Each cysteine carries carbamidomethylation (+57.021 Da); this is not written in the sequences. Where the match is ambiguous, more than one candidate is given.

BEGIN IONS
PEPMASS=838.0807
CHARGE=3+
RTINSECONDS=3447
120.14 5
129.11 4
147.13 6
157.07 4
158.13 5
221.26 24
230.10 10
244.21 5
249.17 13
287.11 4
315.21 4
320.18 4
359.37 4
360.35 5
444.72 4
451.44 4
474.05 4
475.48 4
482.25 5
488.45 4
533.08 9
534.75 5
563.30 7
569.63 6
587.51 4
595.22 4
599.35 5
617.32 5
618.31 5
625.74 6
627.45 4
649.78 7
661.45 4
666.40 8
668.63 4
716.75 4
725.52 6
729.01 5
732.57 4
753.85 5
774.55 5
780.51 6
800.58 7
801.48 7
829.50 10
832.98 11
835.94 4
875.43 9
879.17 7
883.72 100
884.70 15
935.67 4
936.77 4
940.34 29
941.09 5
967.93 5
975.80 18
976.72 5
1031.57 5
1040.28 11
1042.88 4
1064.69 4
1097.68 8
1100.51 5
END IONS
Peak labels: 360.35: y3, 732.57: y7, 661.45: y12^2, 883.72: y16^2, 975.80: y18^2, 1040.28: y19^2, 249.17: b2, 320.18: b3, 563.30: b5, 158.13: y1-NH3, 221.26: a2, 940.34: y17^2 or y9, 120.14: immonium F
Ranking:
* TFANEALPYIADEHAHSATLANR [fairly confident]
Modified residues: none
Chemical formula: C110H166N32O36
Precursor mass error: +2.4 ppm
Explained intensity: 44%
Bonds covered: 8 of 22
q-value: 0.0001
Neutral mass: 2511.220 Da
Order not fixed by the main ion series: T1-F2, A6-L7, P8-A11, D12-H16, S17-L20, A21-R23

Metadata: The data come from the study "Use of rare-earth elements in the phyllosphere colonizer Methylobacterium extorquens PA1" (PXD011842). Sample from Methylorubrum extorquens PA1. Recorded for this sample: strain: PA1; material: bacterial cells. The digest was prepared with trypsin. Instrument: Orbitrap Fusion, HCD. Fragments were measured at unit resolution, so match them within 0.5 m/z.